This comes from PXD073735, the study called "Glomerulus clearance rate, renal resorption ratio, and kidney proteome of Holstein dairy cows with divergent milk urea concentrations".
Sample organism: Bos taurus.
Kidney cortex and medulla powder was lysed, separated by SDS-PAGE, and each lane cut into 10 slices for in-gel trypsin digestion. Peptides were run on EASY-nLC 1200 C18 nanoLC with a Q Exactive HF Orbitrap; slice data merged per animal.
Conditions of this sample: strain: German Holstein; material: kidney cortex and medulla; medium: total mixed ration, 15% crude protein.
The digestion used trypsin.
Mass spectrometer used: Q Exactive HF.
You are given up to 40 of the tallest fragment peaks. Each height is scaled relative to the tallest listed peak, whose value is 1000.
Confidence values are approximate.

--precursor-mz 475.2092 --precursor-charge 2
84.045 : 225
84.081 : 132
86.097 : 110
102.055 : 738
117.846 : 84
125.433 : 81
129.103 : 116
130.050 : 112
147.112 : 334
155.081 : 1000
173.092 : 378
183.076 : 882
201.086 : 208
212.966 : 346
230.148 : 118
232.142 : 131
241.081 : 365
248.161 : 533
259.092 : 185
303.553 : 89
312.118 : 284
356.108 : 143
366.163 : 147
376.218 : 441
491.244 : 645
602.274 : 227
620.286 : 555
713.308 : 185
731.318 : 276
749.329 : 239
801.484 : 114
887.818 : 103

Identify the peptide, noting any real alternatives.
EAEEDGATK
Match probability: 99%

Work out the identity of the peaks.
b2-H2O at 183.08, a1 at 102.06, y5 at 491.24, y6 at 620.29, y2 at 248.16, y4 at 376.22, a2 at 173.09, EE-H2O internal at 241.08, y1 at 147.11, b3-H2O at 312.12, y7-H2O at 731.32, y7 at 749.33, y6-H2O at 602.27, imm(E-H2O) at 84.05, b2 at 201.09, EE internal at 259.09, y7-H2O^2+ at 366.16, imm(K-NH3) at 84.08, y2-H2O at 230.15, y1-H2O at 129.10

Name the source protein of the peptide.
Lon protease homolog, mitochondrial (LONP1, Q59HJ6), residues 246 to 254.